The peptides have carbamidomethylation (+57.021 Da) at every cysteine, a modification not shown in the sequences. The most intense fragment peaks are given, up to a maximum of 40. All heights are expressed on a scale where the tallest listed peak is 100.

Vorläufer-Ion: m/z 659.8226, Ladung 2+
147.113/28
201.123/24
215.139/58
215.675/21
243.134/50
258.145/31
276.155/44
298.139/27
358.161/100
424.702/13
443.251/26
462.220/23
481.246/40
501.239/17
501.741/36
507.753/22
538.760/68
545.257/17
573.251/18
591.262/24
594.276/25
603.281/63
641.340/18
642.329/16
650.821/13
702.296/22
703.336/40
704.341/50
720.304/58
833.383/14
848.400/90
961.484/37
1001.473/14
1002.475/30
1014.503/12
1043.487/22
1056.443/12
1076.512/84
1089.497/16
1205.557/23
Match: IEDIKEEGEEK
Confidence: 99%
PTMs: none
Calculated monoisotopic mass: 1317.6300 Da
Explained intensity: 69%
Bonds covered: 9 of 10
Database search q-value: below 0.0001
Source protein: High mobility group nucleosome binding domain 5 (HMGN5, A0A3Q1LWS9)
Neutral mass: 1317.631 Da
Marked peaks: 147.11 is y1, 215.14 is a2, 243.13 is b2, 258.15 is y2-H2O, 276.16 is y2, 358.16 is b3, 424.70 is y7++, 462.22 is y4, 481.25 is y8++, 538.76 is y9++, 573.25 is y5-H2O, 591.26 is y5, 594.28 is y10-H2O++, 603.28 is y10++, 650.82 is precursor-H2O++, 702.30 is y6-H2O, 720.30 is y6, 848.40 is y7, 961.48 is y8, 1043.49 is b9, 1076.51 is y9, 1205.56 is y10

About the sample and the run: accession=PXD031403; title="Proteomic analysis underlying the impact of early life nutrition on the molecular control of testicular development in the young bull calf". Taxonomy: Bos taurus. Experimental condition: material: testes parenchyma. The peptides come from proteins digested with trypsin. Peptides were fragmented with HCD and the spectra were recorded on Q Exactive.